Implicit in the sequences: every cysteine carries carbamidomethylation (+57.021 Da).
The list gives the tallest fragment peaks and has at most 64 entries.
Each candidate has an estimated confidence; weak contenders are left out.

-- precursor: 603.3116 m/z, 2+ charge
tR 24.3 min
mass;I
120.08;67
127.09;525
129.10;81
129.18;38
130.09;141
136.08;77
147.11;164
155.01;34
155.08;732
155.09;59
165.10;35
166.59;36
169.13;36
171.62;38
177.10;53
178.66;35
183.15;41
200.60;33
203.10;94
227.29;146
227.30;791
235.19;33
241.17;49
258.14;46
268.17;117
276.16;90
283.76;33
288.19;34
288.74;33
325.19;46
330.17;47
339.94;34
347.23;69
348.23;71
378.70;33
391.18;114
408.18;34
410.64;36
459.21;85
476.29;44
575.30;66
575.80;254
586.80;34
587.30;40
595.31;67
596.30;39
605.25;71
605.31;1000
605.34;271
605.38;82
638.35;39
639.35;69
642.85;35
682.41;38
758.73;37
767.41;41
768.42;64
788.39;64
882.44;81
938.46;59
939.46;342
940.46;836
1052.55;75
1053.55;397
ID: GPLGDQYQTVK
Reliability: 0.99
Modified residues: none; Matched intensity: 24%; Cleavages seen: 6 of 10; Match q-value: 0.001; Protein: Laminin subunit beta-2 (LAMB2, P55268); Location: 1704-1714; Stretches of unproven order: G1-P2, D5-Q6, Y7-Q8, T9-V10
Ion assignments:
a2+ 127.09
y1-H2O+ 129.10
y1-NH3+ 130.09
imm Y 136.08
y1+ 147.11
b2+ 155.08
b3+ 268.17
b4+ 325.19
y3+ 347.23
y5+ 638.35
y8+ 938.46

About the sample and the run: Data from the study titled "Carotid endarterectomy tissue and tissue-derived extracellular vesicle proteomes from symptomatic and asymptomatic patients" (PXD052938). The sample material stems from Homo sapiens. Carotid endarterectomy specimens from symptomatic and asymptomatic patients were dissected into the maximally diseased plaque zone and adjacent marginal zones. Extracellular vesicles were isolated from each region and profiled by label-free proteomics alongside a subset of intact tissues. The aim is to see how the plaque vesicle proteome differs by symptom status and tissue region. Enzymatic digestion was performed using trypsin. The mass spectrometer used was Orbitrap Exploris 480, with HCD as the fragmentation method.